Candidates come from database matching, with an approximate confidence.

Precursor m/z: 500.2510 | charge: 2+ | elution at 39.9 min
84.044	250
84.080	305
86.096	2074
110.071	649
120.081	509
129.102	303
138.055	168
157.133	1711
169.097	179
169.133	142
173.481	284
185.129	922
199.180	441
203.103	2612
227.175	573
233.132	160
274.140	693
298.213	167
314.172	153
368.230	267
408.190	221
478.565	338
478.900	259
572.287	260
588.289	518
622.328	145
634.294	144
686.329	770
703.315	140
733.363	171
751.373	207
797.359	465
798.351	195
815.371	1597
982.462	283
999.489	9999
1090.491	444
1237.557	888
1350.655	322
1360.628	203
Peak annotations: 368.230 y3, 572.287 y5, 686.329 y6, 815.371 y7, 408.190 y7^2, 185.129 b2, 314.172 b3, 622.328 y6-CH4SO, 751.373 y7-CH4SO, 797.359 y7-H2O, 798.351 y7-NH3, 157.133 a2, 999.489 precursor, 84.044 immonium E-H2O, 86.096 immonium L/I, 110.071 immonium H
Shortlist:
1. ALENGM[Oxidation]HLV	99%
Formula: C42H70N12O14S; Share of listed intensity explained: 66%; Bonds covered: 4 of 8; Species: Homo sapiens; Precursor neutral mass: 998.487 Da; Stretches of unproven order: A1-L2, G5-M6, H7-V9

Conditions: The sample is from Homo sapiens. The sample: run type: fraction series; strain: SK-N-MC expressing HLA-A*02:01; material: cells; health: Ewing sarcoma; treatment: untreated; extract: HLA class I peptides (bb7.2 immunoprecipitation); fraction: 10. Was there a digestion step? No, the peptides were measured without protease treatment. Source instrument: Orbitrap Fusion.